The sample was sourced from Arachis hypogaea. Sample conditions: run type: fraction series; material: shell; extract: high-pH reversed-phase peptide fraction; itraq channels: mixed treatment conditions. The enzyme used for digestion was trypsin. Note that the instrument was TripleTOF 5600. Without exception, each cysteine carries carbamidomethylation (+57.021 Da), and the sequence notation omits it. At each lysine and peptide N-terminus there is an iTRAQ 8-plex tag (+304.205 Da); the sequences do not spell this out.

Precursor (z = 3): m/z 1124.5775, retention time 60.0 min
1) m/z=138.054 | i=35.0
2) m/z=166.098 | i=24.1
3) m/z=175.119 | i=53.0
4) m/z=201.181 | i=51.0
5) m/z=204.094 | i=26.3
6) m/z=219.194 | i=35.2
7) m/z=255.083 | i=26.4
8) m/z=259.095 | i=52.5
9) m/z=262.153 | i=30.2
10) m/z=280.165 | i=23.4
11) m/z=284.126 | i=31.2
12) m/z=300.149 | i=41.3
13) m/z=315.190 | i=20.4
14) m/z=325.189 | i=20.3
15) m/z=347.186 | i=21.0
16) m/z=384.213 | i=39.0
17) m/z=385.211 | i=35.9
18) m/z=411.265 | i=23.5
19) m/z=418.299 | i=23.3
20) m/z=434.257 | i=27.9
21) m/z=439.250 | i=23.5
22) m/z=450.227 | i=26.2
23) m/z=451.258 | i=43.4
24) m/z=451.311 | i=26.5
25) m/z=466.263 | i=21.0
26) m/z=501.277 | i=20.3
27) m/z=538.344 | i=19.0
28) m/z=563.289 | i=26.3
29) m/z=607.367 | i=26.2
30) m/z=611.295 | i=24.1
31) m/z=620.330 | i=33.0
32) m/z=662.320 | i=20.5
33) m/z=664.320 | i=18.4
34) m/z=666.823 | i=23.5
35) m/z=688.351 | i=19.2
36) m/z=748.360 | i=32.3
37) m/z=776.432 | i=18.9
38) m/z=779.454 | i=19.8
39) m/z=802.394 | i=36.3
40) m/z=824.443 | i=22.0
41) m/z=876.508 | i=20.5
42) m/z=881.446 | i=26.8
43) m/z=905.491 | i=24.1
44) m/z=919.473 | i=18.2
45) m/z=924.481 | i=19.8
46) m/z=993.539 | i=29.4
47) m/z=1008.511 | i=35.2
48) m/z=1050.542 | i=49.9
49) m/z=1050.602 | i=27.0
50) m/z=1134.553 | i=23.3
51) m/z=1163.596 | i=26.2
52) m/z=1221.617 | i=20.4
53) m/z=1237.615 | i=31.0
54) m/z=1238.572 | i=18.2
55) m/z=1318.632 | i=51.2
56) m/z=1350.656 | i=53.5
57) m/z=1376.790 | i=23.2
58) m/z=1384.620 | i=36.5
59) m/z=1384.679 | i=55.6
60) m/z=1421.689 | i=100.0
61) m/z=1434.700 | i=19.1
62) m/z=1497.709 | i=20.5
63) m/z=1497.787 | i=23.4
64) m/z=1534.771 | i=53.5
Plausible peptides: {"RTAQDEESEALLNLLFNDFLSSGQVDR": "high"}
Mods: only the fixed ones | Formula: C138[13C]7H231N40[15N]O51 | Cleavages seen: 11 of 26 | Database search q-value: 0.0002 | Measured neutral mass: 3370.711 Da
Ion assignments: y1 (175.119) | y7 (748.360) | y9 (1008.511) | y13 (1497.709) | y16^2 (919.473) | b7 (1134.553) | b8 (1221.617) | b8^2 (611.295) | b9 (1350.656) | b10 (1421.689) | b11 (1534.771) | b12^2 (824.443) | b13^2 (881.446) | b9-18^2 (666.823)